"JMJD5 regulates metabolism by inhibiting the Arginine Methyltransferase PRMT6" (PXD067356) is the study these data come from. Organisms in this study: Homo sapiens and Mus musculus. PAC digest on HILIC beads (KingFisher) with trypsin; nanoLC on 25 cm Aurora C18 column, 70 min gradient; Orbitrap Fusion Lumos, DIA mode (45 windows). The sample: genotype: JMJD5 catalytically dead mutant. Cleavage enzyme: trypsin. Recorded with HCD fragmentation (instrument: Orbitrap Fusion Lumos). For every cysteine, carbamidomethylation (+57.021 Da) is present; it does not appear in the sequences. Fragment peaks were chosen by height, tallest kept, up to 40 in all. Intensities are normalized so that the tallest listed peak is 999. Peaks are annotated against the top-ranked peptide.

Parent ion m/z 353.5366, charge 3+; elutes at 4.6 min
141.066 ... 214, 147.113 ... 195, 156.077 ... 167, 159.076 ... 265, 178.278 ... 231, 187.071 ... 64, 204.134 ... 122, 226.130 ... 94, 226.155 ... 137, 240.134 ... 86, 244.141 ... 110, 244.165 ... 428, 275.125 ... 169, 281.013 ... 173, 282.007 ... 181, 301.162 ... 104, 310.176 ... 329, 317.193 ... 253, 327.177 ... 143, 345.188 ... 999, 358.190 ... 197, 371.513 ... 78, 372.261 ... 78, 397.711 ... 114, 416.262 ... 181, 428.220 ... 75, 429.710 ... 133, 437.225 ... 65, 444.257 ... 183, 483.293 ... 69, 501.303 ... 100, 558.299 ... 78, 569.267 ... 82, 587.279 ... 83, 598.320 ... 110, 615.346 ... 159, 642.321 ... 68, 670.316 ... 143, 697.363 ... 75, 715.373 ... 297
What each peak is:
y1 +K: 147.113
y2 +P: 244.165
y3 +K: 372.261
y4 +E: 501.303
y5 +N: 615.346
b2 +RS: 244.141
b3 +T: 345.188
b4 +V: 444.257
b5 +N: 558.299
y2-H2O: 226.155
y4-H2O: 483.293
y5-NH3: 598.320
b2-H2O: 226.130
b3-H2O: 327.177
b6-NH3: 670.316
a3: 317.193
a4: 416.262
Likeliest peptide: RSTVNEKPK (99%)
Chemical formula: C44H79N15O15 | Calculated mass: 1057.5880 Da | Error: -0.0 ppm | Intensity explained: 51% | Precursor neutral mass: 1057.588 Da